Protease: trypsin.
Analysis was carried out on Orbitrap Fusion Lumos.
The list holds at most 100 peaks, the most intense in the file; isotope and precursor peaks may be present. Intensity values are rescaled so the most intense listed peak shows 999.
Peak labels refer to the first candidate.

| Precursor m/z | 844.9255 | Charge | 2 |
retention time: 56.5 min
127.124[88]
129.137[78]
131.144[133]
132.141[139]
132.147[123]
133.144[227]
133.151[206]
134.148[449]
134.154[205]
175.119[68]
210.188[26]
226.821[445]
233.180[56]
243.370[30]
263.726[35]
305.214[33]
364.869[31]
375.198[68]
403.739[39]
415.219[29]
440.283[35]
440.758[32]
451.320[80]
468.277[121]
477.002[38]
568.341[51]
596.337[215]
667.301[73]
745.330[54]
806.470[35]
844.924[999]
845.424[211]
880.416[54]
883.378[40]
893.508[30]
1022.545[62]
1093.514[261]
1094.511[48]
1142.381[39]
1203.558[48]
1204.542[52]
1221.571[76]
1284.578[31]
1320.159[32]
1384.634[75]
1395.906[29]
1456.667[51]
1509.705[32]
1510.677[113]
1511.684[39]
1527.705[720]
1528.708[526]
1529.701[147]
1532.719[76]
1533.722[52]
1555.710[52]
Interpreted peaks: {"175.12": "y1+ +R", "375.20": "y3+ +AQ[Deamidated]", "667.30": "y5+ +YE", "883.38": "y7+ +SE", "1093.51": "y9+ +PL", "1221.57": "y10+ +Q", "468.28": "b1+ +[TMTpro]-Y", "596.34": "b2+ +Q", "806.47": "b4+ +PL", "893.51": "b5+ +S", "1022.55": "b6+ +E", "1203.56": "y10-H2O+", "1204.54": "y10-NH3+", "440.28": "a1+", "568.34": "a2+", "844.92": "p++", "305.21": "intact tag", "127.12": "reporter", "129.14": "reporter", "131.14": "reporter", "132.14": "reporter", "132.15": "reporter", "133.14": "reporter", "133.15": "reporter", "134.15": "reporter", "134.15": "reporter", "845.42": "p++ M+1", "1094.51": "y9+ M+1"}
ID: [TMTpro]-YQPLSEYEAQ[Deamidated]R - confident, 98%
Molecular formula: C69[13C]7H114N16[15N]2O25
Mass error: -0.8 ppm
Explained intensity: 58%
Bond coverage: 7 of 10